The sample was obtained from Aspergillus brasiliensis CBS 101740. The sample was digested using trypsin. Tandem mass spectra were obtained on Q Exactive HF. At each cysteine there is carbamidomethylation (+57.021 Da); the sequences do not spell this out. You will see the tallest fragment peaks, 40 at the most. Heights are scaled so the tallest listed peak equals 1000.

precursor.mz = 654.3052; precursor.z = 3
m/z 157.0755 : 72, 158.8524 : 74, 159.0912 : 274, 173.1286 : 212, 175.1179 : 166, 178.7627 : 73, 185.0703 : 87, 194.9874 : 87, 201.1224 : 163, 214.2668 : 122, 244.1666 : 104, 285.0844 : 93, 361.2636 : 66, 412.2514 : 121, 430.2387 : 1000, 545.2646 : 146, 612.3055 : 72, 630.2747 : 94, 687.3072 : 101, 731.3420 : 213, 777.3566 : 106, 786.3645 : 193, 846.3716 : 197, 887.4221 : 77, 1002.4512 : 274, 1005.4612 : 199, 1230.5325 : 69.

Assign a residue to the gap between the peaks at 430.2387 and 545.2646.
The residue mass of aspartate (D) is 115.0269, which matches the gap of 115.0259.

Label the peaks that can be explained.
175.1179 → y1
430.2387 → y4
545.2646 → y5
731.3420 → y6
846.3716 → y7
201.1224 → b2
687.3072 → b6
887.4221 → b8
1002.4512 → b9
173.1286 → a2
159.0912 → Imm-W

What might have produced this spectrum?
TVEHYGVTDIDWDPTGR (prob. 0.99)